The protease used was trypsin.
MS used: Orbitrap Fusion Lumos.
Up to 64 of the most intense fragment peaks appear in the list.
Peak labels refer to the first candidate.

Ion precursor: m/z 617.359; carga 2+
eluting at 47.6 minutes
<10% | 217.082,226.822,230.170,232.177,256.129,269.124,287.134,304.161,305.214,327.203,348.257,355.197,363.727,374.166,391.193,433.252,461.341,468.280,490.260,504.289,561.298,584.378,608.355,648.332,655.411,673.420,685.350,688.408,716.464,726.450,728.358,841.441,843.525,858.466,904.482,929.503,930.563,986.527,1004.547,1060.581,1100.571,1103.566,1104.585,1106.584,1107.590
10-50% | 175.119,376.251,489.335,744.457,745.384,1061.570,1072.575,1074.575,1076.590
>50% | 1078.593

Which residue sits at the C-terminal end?
Arginine (R).

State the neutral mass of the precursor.
1232.703 Da, found by subtracting 1.00728 from the m/z and multiplying the difference by 2.

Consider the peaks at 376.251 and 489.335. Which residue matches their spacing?
Gap 113.084: leucine or isoleucine (L/I), residue mass 113.084.

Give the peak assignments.
y1 +R 175.119, y2 +E 304.161, y3 +S 391.193, y4 +V 490.260, y5 +A 561.298, y6 +S 648.332, y7 +P 745.384, y8 +L 858.466, b1 +(tmtpro)-A 376.251, b2 +L 489.335, b4 +PS 673.420, b5 +A 744.457, b6 +V 843.525, b7 +S 930.563, y2-NH3 287.134, y3-NH3 374.166, y7-NH3 728.358, y8-NH3 841.441, b4-H2O 655.411, b5-H2O 726.450, a1 348.257, a2 461.341, a5 716.464, parent-H2O^2+ 608.355, PSA internal 256.129, PSAV internal 355.197, tag ion 305.214

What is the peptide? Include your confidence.
(tmtpro)-ALPSAVSER, 99%

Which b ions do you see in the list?
b1, b2, b4, b5, b6 and b7.